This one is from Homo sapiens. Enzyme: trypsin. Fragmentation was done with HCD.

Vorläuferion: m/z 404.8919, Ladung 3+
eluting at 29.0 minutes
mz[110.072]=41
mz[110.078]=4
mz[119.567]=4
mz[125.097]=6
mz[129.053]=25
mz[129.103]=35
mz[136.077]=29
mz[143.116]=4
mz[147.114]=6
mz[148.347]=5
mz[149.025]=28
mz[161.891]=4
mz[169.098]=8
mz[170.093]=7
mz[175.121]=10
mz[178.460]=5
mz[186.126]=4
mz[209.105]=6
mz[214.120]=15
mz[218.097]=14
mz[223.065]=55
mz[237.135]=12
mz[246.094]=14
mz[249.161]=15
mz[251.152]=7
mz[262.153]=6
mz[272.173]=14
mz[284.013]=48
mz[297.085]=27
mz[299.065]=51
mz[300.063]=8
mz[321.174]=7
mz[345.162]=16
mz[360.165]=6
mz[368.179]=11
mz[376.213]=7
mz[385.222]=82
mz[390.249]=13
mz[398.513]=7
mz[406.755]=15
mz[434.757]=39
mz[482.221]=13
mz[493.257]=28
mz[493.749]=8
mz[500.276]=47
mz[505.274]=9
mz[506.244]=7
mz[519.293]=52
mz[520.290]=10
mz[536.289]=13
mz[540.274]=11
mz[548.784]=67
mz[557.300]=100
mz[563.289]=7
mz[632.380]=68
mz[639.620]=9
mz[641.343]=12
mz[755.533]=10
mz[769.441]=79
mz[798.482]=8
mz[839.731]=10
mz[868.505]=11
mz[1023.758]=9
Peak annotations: y9++ 557.300; y6++ 385.222; y6 769.441; y5 632.380; y9-NH3++ 548.784; y4 519.293; y8++ 500.276; immonium H 110.072; y7++ 434.757; y1-H2O 129.103; b3 345.162; b2 214.120; internal NM-CO 218.097; internal NM 246.094; internal NMVH 482.221; y3 390.249; internal VH 237.135; y7 868.505; internal MVH 368.179; internal HI 251.152; y6-H2O++ 376.213; y1 147.114; a2 186.126
Best hit: VNMVHIESRK
Certainty: secure
Modified residues: none
Formula: C51H89N17O15S
Calculated monoisotopic mass: 1211.6445 Da
Precursor error: +7.7 ppm
Explained intensity: 57%
Bond coverage: 8 of 9
Source protein: Tryptophan 5-hydroxylase 2 (TPH2, Q8IWU9)
Residues: 89-98
Species: Homo sapiens
Observed mass: 1211.654 Da
Order not fixed by the main ion series: S8-R9